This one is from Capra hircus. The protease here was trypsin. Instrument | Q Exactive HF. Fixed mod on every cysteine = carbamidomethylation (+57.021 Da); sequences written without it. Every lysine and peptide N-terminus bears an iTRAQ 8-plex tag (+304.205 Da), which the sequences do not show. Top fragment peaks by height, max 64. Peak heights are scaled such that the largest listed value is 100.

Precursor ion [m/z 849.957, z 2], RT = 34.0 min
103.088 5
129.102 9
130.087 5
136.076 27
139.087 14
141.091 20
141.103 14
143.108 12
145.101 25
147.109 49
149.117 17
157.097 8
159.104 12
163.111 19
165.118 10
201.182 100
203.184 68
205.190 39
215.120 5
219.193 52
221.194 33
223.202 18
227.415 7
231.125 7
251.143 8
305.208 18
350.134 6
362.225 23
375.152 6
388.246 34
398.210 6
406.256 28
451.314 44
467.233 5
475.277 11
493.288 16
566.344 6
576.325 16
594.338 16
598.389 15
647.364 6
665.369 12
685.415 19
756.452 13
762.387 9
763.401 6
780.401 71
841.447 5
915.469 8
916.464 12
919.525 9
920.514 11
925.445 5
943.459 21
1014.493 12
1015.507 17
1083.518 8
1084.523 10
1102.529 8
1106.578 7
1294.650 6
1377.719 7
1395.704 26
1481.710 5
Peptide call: TSTADYASFK (99%)
Modified residues: only the fixed ones
Chemical formula: C62[13C]14H119N17[15N]2O24
Bonds covered: 9 of 9
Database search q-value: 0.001
Neutral mass: 1697.899 Da
Residues whose order the peaks leave open: none
Peak labels: y1 451.31, y2 598.39, y3 685.42, y4 756.45, y5 919.53, b1 406.26, b2 493.29, b3 594.34, b4 665.37, b5 780.40, b6 943.46, b7 1014.49, b2-H2O 475.28, b3-H2O 576.33, b4-H2O 647.36, b5-H2O 762.39, b6-H2O 925.45, b8-H2O 1083.52, a3 566.34, a6 915.47, parent-NH3^2+ 841.45, internal-ADY 350.13, imm(Y) 136.08, whole tag 305.21, b8-H2O isotope 1084.52